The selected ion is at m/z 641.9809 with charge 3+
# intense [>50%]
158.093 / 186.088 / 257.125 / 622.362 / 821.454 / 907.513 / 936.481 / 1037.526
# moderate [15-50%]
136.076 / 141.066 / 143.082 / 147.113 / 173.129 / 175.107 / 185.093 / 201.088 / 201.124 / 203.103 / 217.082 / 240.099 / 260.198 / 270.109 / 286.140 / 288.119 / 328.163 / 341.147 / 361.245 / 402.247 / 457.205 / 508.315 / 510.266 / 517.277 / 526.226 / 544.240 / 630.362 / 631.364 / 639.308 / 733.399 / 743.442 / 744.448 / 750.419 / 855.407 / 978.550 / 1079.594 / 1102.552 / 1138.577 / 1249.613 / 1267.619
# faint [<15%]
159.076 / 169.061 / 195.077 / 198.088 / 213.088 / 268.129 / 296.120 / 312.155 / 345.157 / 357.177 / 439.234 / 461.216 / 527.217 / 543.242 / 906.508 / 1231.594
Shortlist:
1. NAAAESIETTDAQNFTIK: secure
Mods: none | Molecular formula: C81H130N22O32 | Precursor mass error: -0.7 ppm | Cleavages seen: 16 of 17 | From protein: Oligopeptide-binding protein OppA (oppA2, A0ABY3YZP0) | Species: Streptomyces rimosus
Explained peaks:
y1: 147.113
y2: 260.198
y3: 361.245
y4: 508.315
y5: 622.362
y6: 750.419
y7: 821.454
y8: 936.481
y9: 1037.526
y10: 1138.577
y11: 1267.619
b2: 186.088
b3: 257.125
b4: 328.163
b5: 457.205
b6: 544.240
y9-H2O++: 510.266
y11-H2O: 1249.613
b2-NH3: 169.061
b3-NH3: 240.099
b6-H2O: 526.226
b6-NH3: 527.217
b7-H2O: 639.308
a2: 158.093
internal-AA: 143.082
internal-SI-CO: 173.129
internal-TT-CO: 175.107
internal-TT-H2O: 185.093
internal-AE: 201.088
internal-SI: 201.124
internal-TT: 203.103
internal-ES: 217.082
internal-AES-H2O: 270.109
internal-AES: 288.119
internal-AQNF: 461.216

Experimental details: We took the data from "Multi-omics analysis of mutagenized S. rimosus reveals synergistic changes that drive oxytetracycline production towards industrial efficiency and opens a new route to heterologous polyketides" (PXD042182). Species: Streptomyces rimosus subsp. rimosus. Digestion enzyme: trypsin. Instrument of acquisition: Q Exactive HF. Note that fragments of known charge are reported as if singly charged.